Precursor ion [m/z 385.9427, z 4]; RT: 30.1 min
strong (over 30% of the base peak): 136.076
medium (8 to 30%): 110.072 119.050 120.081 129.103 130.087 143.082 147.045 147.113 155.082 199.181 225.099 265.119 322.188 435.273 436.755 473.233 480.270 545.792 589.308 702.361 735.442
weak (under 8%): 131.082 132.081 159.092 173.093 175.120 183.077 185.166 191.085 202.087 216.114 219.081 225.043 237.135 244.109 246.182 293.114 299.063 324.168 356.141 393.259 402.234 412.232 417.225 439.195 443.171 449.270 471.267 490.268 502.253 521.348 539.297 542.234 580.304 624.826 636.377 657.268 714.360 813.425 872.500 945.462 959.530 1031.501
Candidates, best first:
1. YEASMSHVDKFVK (confidence 99%)
Modified residues: none | Theoretical neutral mass: 1539.7392 Da | Intensity explained: 65% | Cleavages seen: 10 of 12 | Protein: Inositol polyphosphate-5-phosphatase A (INPP5A, Q14642) | Precursor neutral mass: 1539.742 Da | Residues the ladder does not order: Y1-E2, K10-F11
Fragment matches:
- 110.07: Imm-H
- 120.08: Imm-F
- 129.10: y1-H2O
- 130.09: y1-NH3
- 136.08: Imm-Y
- 147.11: y1
- 191.09: int SM-CO
- 219.08: int SM
- 225.10: int SH
- 237.14: int HV
- 246.18: y2
- 265.12: a2
- 293.11: b2
- 324.17: int SHV
- 356.14: int MSH
- 436.76: y7 2+
- 439.20: int SHVD
- 443.17: int SMSH
- 471.27: y8-H2O 2+
- 480.27: y8 2+
- 490.27: int VDKF
- 521.35: y4
- 545.79: y9 2+
- 580.30: y10-H2O 2+
- 589.31: y10 2+
- 624.83: y11 2+
- 636.38: y5
- 735.44: y6
- 872.50: y7
- 959.53: y8

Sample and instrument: This one is from Homo sapiens. Ion dissociation was performed by HCD.